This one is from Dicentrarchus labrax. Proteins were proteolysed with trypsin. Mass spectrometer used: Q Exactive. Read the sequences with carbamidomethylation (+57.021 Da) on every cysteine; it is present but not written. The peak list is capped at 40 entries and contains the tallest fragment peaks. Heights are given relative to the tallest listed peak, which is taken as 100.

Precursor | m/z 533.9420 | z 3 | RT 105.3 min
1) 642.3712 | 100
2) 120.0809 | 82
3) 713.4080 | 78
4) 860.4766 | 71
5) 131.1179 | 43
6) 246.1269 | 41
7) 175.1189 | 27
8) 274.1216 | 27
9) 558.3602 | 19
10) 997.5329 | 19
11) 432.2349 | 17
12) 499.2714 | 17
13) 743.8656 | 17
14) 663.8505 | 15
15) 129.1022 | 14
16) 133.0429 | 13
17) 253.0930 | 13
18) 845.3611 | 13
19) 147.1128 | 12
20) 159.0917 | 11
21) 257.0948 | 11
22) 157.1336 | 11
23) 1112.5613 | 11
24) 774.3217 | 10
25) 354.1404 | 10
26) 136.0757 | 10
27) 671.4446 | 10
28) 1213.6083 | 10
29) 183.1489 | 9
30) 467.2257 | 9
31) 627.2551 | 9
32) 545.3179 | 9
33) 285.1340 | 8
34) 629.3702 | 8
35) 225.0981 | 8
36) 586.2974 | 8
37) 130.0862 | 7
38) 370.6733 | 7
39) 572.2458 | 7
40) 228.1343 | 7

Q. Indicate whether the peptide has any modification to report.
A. No, none to report.

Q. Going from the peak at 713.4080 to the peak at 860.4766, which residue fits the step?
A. The residue mass of phenylalanine (F) is 147.0684, which matches the gap of 147.0686.

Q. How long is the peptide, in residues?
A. 13 residues in total.

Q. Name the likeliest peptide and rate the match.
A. ICLTDHFAPLWAR
Confidence: confident, 99%
Could also be: none

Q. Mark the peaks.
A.
| m/z | ion |
|---|---|
| 175.1189 | y1 |
| 432.2349 | y3 |
| 545.3179 | y4 |
| 642.3712 | y5 |
| 713.4080 | y6 |
| 860.4766 | y7 |
| 997.5329 | y8 |
| 499.2714 | y8²⁺ |
| 1112.5613 | y9 |
| 1213.6083 | y10 |
| 663.8505 | y11²⁺ |
| 743.8656 | y12²⁺ |
| 274.1216 | b2 |
| 370.6733 | b6²⁺ |
| 246.1269 | a2 |
| 225.0981 | int DH-CO |
| 253.0930 | int DH |
| 285.1340 | int HF |
| 354.1404 | int TDH |
| 467.2257 | int LTDH |
| 120.0809 | immonium F |
| 133.0429 | immonium C(cam) |
| 159.0917 | immonium W |

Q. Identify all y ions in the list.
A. y1, y3, y4, y5, y6, y7, y8, y9, y10, y11 and y12.